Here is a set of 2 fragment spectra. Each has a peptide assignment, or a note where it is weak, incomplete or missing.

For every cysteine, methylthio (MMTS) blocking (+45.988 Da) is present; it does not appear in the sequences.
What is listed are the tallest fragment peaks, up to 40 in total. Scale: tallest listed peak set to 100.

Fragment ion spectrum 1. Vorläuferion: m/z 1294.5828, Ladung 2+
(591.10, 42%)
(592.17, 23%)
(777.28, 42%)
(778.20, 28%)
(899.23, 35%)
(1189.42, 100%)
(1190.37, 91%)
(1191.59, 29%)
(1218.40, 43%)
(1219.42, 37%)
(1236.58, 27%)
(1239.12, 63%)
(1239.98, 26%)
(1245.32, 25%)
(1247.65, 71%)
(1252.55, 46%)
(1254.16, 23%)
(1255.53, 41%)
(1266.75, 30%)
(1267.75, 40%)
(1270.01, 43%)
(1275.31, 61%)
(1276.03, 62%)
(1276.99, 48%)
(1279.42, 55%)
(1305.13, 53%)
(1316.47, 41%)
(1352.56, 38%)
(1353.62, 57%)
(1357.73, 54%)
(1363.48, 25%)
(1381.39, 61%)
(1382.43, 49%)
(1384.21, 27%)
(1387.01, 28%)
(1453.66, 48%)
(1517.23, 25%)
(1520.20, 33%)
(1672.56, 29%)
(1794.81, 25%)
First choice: unidentified

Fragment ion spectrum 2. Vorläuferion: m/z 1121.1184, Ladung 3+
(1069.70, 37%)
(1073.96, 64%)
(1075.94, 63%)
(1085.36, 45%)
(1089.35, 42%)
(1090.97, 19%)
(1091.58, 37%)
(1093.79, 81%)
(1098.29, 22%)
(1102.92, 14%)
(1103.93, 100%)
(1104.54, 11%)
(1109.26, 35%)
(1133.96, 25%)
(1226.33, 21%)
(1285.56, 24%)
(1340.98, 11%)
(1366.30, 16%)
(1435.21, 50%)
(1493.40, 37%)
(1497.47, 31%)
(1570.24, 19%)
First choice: unassigned

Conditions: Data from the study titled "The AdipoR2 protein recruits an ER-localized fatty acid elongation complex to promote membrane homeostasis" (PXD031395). The study covers Caenorhabditis elegans and Homo sapiens. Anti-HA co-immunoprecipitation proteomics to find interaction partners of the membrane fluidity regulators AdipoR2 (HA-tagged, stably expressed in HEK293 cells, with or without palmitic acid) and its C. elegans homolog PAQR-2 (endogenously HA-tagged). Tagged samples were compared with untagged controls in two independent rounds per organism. Anti-HA immunoprecipitation, glycine elution; FASP (worms) or S-Trap (HEK293) trypsin digestion, C18 desalting; nanoLC C18 reversed-phase, data-dependent acquisition on Q Exactive HF (HCD) or Orbitrap Fusion (CID, ion trap); Proteome Discoverer/Mascot search. The sample: material: whole worms; extract: anti-HA immunoprecipitate; method: Orbitrap Fusion, CID ion trap. Digest: trypsin. The experiment used CID for fragmentation. Low-resolution MS/MS; allow 0.5 m/z on fragment masses.